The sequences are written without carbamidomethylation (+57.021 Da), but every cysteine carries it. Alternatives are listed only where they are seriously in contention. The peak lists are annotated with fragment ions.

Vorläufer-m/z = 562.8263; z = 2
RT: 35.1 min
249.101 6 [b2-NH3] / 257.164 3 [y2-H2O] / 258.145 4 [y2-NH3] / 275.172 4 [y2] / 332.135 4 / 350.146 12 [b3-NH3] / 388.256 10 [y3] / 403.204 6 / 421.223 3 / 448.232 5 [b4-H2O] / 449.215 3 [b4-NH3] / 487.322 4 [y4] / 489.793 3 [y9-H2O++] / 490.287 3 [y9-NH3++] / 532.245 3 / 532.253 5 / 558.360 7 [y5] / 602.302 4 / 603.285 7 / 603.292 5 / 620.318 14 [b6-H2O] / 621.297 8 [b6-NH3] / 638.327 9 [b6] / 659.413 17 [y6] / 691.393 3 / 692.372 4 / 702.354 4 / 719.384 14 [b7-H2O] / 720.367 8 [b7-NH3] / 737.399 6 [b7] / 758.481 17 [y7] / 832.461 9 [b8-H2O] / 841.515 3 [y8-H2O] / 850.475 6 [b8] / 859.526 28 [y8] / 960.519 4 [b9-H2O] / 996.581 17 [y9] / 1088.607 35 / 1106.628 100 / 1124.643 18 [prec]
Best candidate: QHTVTAVLQK
Reliability: almost certain, 99%
Modified residues: none; Formula: C49H85N15O15; Calculated monoisotopic mass: 1123.6350 Da; Matched intensity: 57%; Bonds covered: 8 of 9; Residues the ladder does not order: Q9-K10

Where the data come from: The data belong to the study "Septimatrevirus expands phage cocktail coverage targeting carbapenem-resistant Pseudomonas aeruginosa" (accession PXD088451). Protease for the digest: trypsin. MS instrument: timsTOF HT.